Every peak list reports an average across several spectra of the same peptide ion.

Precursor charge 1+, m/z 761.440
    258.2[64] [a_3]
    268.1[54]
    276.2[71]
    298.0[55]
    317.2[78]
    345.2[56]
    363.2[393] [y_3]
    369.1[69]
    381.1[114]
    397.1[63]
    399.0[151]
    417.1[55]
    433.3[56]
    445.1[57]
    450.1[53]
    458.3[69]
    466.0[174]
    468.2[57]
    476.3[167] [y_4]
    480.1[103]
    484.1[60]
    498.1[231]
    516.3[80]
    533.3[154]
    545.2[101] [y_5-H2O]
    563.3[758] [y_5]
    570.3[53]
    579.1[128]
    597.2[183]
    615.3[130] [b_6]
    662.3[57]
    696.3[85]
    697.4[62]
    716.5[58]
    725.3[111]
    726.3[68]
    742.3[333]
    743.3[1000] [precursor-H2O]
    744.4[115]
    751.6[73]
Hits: {"VVSLSEK": "99%"}
Mods: none | Molecular formula: C33H60N8O12 | Theoretical neutral mass: 760.4331 Da

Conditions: The sample derives from Rattus norvegicus. Peptides were fragmented with CID. Expect fragment mass errors of up to 0.5 m/z.